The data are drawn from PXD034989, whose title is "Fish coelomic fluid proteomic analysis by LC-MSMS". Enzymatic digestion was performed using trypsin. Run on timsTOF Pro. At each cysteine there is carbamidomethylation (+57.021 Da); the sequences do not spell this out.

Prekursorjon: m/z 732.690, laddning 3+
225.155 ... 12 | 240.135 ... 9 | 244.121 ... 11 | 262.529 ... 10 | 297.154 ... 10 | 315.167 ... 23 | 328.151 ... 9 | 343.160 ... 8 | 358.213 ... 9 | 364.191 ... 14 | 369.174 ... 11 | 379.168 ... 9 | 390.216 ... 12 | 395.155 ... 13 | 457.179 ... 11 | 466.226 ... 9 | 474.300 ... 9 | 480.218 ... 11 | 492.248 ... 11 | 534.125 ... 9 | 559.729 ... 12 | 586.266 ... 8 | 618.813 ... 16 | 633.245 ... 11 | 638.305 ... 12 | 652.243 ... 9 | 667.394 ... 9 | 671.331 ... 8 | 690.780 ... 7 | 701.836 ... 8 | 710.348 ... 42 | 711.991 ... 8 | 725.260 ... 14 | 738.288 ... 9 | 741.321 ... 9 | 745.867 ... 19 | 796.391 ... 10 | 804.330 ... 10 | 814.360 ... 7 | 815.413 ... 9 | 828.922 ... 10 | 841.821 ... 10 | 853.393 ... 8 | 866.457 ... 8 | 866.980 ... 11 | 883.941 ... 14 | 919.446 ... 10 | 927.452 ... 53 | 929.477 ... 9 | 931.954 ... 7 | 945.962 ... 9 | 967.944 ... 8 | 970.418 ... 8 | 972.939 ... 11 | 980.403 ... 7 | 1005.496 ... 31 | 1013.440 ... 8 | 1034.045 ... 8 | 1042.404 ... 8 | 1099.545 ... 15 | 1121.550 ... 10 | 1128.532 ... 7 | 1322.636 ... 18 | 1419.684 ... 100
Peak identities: 671.331 [y5], 1322.636 [y11], 1419.684 [y12 +P], 710.348 [y12 2+], 745.867 [y13 2+ +A], 883.941 [y15 2+ +LY], 927.452 [y16 2+ +S], 1005.496 [y18 2+ +GV], 343.160 [b4], 701.836 [y12-NH3 2+], 315.167 [a4]
ID: GEGVSLYAPSHGLQEVYFDK, 90%
Formula: C100H146N24O32
Monoisotopic mass: 2195.0535 Da
Bond coverage: 7 of 19
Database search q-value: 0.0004
Observed mass: 2195.048 Da
Order not shown by the fragments: G1-E2, G3-V4, L6-Y7, S10-E15, V16-K20